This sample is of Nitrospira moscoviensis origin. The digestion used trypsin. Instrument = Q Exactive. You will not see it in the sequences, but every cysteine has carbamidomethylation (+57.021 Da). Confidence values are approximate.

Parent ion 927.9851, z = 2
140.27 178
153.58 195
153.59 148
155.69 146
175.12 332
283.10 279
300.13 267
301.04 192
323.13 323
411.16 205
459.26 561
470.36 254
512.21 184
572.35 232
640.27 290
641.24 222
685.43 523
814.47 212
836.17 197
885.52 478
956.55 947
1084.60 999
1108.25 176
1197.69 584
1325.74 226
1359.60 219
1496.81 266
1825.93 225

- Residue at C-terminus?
  R, arginine.

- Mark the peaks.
  175.12 y(1) +R | 459.26 y(4) +GLN | 572.35 y(5) +L | 685.43 y(6) +L | 814.47 y(7) +E | 885.52 y(8) +A | 956.55 y(9) +A | 1084.60 y(10) +Q | 1197.69 y(11) +I | 1325.74 y(12) +Q | 1496.81 y(14) +GN | 512.21 b(5)-H2O | 640.27 b(6)-H2O | 300.13 internal-QGN

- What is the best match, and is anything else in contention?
  ETQGNQIQAAELLGLNR 99%

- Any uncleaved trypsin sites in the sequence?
  No.

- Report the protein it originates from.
  DNA binding HTH domain-containing protein (NITMOv2_0331, A0A0K2G7C4), residues 155 to 171.